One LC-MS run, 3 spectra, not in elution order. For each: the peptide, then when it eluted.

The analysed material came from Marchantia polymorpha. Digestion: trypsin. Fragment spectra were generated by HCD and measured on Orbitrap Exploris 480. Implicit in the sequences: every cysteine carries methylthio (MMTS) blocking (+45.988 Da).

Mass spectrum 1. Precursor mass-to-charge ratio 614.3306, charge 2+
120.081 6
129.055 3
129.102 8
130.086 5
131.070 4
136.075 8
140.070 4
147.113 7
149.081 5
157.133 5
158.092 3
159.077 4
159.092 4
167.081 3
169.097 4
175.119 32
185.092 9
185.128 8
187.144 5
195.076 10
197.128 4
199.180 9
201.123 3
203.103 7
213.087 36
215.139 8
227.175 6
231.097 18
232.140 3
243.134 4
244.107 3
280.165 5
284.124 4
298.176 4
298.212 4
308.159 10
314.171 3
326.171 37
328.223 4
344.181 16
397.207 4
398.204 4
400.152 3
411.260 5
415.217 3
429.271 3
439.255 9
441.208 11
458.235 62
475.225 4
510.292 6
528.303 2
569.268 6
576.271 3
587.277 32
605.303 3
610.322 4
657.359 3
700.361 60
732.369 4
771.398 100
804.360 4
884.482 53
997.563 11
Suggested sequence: ETLLAIEPADR [0.99]
Peak assignments:
120.081 6 ?
129.055 3 ?
129.102 8 ?
130.086 5 ?
131.070 4 ?
136.075 8 ?
140.070 4 ?
147.113 7 ?
149.081 5 ?
157.133 5 LA-CO internal
158.092 3 y1-NH3
159.077 4 ?
159.092 4 ?
167.081 3 ?
169.097 4 PA internal
175.119 32 y1
185.092 9 ?
185.128 8 LA internal
187.144 5 TL-CO internal
195.076 10 ?
197.128 4 TL-H2O internal
199.180 9 LL-CO internal
201.123 3 ?
203.103 7 a2
213.087 36 b2-H2O
215.139 8 TL internal
227.175 6 LL internal
231.097 18 b2
232.140 3 ?
243.134 4 IE internal
244.107 3 ?
280.165 5 ?
284.124 4 PAD internal
298.176 4 ?
298.212 4 LLA internal
308.159 10 ?
314.171 3 AIE internal
326.171 37 b3-H2O
328.223 4 TLL internal
344.181 16 b3
397.207 4 ?
398.204 4 ?
400.152 3 ?
411.260 5 ?
415.217 3 ?
429.271 3 ?
439.255 9 b4-H2O
441.208 11 y4-NH3
458.235 62 y4
475.225 4 ?
510.292 6 b5-H2O
528.303 2 b5
569.268 6 y5-H2O
576.271 3 ?
587.277 32 y5
605.303 3 ?
610.322 4 ?
657.359 3 ?
700.361 60 y6
732.369 4 ?
771.398 100 y7
804.360 4 ?
884.482 53 y8
997.563 11 y9
RT: 74.1 min

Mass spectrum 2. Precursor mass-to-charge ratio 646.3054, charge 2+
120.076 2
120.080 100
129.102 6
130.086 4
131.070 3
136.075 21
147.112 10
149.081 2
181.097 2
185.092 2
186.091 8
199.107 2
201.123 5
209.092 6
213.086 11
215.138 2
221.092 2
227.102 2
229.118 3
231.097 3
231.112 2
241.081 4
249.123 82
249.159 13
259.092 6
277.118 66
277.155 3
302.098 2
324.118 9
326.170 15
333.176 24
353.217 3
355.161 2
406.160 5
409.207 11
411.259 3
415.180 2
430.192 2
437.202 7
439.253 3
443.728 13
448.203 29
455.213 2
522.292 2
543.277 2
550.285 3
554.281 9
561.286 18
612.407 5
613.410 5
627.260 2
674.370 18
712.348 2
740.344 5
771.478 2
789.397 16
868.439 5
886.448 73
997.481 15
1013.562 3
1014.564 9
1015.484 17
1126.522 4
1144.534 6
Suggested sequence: FEEPDLIDGEK [0.99]
Peak assignments:
120.076 2 ?
120.080 100 immonium F
129.102 6 y1-H2O
130.086 4 y1-NH3
131.070 3 ?
136.075 21 ?
147.112 10 y1
149.081 2 ?
181.097 2 ?
185.092 2 PD-CO internal
186.091 8 ?
199.107 2 EP-CO internal
201.123 5 DL-CO internal
209.092 6 EP-H2O internal
213.086 11 PD internal
215.138 2 ?
221.092 2 ?
227.102 2 EP internal
229.118 3 DL internal
231.097 3 EE-CO internal
231.112 2 ?
241.081 4 EE-H2O internal
249.123 82 a2
249.159 13 ?
259.092 6 EE internal
277.118 66 b2
277.155 3 ?
302.098 2 DGE internal
324.118 9 ?
326.170 15 PDL internal
333.176 24 y3
353.217 3 ?
355.161 2 ?
406.160 5 b3
409.207 11 ?
411.259 3 ?
415.180 2 IDGE internal
430.192 2 y4-H2O
437.202 7 ?
439.253 3 PDLI internal
443.728 13 y8++
448.203 29 y4
455.213 2 EPDL internal
522.292 2 ?
543.277 2 y5-H2O
550.285 3 ?
554.281 9 PDLID internal
561.286 18 y5
612.407 5 ?
613.410 5 ?
627.260 2 ?
674.370 18 y6
712.348 2 ?
740.344 5 ?
771.478 2 ?
789.397 16 y7
868.439 5 y8-H2O
886.448 73 y8
997.481 15 y9-H2O
1013.562 3 ?
1014.564 9 ?
1015.484 17 y9
1126.522 4 y10-H2O
1144.534 6 y10
RT: 73.7 min

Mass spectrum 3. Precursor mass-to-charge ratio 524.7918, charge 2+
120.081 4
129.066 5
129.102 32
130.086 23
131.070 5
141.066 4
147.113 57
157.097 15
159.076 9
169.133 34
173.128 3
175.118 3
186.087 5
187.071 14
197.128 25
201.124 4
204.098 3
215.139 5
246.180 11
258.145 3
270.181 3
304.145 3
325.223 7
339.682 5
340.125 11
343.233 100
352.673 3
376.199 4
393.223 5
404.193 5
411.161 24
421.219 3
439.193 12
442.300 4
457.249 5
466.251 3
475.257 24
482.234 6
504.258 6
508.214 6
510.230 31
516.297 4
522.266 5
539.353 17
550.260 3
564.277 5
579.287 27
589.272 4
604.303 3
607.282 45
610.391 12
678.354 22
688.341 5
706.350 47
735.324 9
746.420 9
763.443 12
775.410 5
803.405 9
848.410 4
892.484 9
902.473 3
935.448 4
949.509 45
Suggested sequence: VGEH[+15.9949]APVPVK [0.90]
Peak assignments:
120.081 4 ?
129.066 5 ?
129.102 32 a2
130.086 23 y1-NH3
131.070 5 ?
141.066 4 ?
147.113 57 y1
157.097 15 b2
159.076 9 GE-CO internal
169.133 34 PV-CO internal
173.128 3 ?
175.118 3 ?
186.087 5 ?
187.071 14 GE internal
197.128 25 PV internal
201.124 4 ?
204.098 3 ?
215.139 5 ?
246.180 11 y2
258.145 3 a3
270.181 3 y5++
304.145 3 b6++
325.223 7 y3-H2O
339.682 5 ?
340.125 11 GEH[+15.9949] internal
343.233 100 y3
352.673 3 ?
376.199 4 ?
393.223 5 ?
404.193 5 ?
411.161 24 GEH[+15.9949]A internal
421.219 3 H[+15.9949]APV internal
439.193 12 b4
442.300 4 y4
457.249 5 ?
466.251 3 y9-H2O++
475.257 24 y9++
482.234 6 a5
504.258 6 ?
508.214 6 ?
510.230 31 b5
516.297 4 ?
522.266 5 ?
539.353 17 y5
550.260 3 ?
564.277 5 ?
579.287 27 a6
589.272 4 b6-H2O
604.303 3 ?
607.282 45 b6
610.391 12 y6
678.354 22 a7
688.341 5 b7-H2O
706.350 47 b7
735.324 9 ?
746.420 9 y7-NH3
763.443 12 y7
775.410 5 a8
803.405 9 b8
848.410 4 ?
892.484 9 y8
902.473 3 b9
935.448 4 ?
949.509 45 y9
RT: 40.5 min